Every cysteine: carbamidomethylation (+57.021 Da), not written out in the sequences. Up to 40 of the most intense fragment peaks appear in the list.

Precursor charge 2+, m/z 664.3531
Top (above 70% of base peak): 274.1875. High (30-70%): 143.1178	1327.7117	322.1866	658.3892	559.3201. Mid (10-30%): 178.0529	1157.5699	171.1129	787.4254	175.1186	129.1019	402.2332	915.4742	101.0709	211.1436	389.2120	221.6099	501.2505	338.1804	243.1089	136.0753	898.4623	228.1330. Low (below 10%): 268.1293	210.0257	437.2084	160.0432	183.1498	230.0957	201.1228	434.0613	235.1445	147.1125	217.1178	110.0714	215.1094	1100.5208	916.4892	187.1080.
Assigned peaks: 175.12 is y1, 274.19 is y2, 389.21 is y3, 559.32 is y5, 658.39 is y6, 787.43 is y7, 915.47 is y8, 1157.57 is y11, 171.11 is b2, 228.13 is b3, 898.46 is y8-NH3, 143.12 is a2, 243.11 is internal-GGQ, 101.07 is imm. Q
Putative IDs: {"AVGGQQEVAVDVR": 0.70, "AVGGQQEIGVDVR": 0.25}
Precursor neutral mass: 1326.692 Da

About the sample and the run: Protease for the digest: trypsin. The instrument in this experiment was Orbitrap Fusion. Fragment peaks have been charge-reduced to 1+ wherever their charge could be determined.